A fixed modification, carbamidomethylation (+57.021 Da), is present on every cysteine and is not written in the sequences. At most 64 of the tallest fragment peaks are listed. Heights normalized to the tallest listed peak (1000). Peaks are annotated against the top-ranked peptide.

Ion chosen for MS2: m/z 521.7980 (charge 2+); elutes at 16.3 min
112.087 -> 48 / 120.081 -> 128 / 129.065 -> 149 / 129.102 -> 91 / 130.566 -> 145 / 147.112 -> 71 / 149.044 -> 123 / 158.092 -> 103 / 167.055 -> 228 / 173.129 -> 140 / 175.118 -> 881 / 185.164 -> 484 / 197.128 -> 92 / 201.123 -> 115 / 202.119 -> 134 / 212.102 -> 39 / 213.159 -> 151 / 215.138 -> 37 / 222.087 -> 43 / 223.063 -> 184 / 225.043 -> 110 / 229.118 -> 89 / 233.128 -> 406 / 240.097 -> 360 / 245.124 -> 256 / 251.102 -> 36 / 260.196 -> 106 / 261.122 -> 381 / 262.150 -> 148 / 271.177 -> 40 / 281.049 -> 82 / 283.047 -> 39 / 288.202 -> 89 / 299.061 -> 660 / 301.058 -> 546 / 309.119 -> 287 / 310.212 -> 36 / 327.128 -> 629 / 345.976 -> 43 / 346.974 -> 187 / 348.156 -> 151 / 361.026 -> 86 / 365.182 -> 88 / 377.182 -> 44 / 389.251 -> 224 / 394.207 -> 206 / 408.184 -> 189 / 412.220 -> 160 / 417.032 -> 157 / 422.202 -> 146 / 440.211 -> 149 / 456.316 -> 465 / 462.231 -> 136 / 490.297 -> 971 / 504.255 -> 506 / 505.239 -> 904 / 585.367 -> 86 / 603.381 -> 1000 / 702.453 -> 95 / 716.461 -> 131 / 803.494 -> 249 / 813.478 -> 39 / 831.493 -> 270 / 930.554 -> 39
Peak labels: 175.118 (y1) | 288.202 (y2) | 389.251 (y3) | 490.297 (y4) | 603.381 (y5) | 716.461 (y6) | 803.494 (y7) | 240.097 (b2) | 327.128 (b3) | 440.211 (b4) | 158.092 (y1-NH3) | 271.177 (y2-NH3) | 585.367 (y5-H2O) | 222.087 (b2-H2O) | 309.119 (b3-H2O) | 422.202 (b4-H2O) | 212.102 (a2) | 412.220 (a4) | 112.087 (R-NH3 immonium)
Interpretation: (pyro)-QQSLLTTIR, 0.99
Formula: C45H79N13O15
Calculated monoisotopic mass: 1041.5819 Da
Intensity explained: 39%
From protein: Eukaryotic translation initiation factor 3 subunit L (eif3L, Q86LA2)
Protein positions: 509-517
Measured neutral mass: 1041.581 Da
Order not shown by the fragments: Q1-Q2

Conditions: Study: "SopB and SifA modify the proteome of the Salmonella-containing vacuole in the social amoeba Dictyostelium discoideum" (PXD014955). Species listed for the study: Dictyostelium discoideum and Salmonella enterica subsp. enterica serovar Typhimurium str. 14028S. Protease: trypsin. Spectra were recorded on Q Exactive using HCD fragmentation.